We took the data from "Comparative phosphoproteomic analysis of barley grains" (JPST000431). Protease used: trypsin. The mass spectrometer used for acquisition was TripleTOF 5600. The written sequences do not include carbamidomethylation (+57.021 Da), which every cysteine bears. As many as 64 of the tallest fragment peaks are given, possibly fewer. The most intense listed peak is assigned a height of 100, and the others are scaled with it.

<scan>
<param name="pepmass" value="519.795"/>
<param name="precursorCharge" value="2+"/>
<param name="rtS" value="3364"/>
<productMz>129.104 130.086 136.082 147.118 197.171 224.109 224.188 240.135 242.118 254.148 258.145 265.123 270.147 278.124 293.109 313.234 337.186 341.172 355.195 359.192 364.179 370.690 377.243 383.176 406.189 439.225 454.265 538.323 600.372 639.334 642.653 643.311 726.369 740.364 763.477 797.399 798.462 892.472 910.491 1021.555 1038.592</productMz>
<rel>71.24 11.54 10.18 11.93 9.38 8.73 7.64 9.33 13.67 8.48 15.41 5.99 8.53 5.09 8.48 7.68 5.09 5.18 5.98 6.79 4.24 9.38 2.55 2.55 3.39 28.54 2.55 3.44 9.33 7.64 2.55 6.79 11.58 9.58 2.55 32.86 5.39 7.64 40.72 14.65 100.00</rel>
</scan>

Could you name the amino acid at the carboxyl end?
K = lysine.

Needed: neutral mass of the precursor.
Mass (neutral) 1037.575 Da, computed as (m/z − 1.00728) × 2.

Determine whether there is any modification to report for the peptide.
None to report.

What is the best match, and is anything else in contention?
KLASTVYEK
P(correct): 99%

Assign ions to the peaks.
439.23 -> y3+, 639.33 -> y5+, 726.37 -> y6+, 797.40 -> y7+, 910.49 -> y8+, 600.37 -> b6+, 892.47 -> b8+, 129.10 -> y1-H2O+, 130.09 -> y1-NH3+, 258.15 -> y2-H2O+, 359.19 -> internal-ASTV

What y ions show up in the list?
y3, y5, y6, y7 and y8.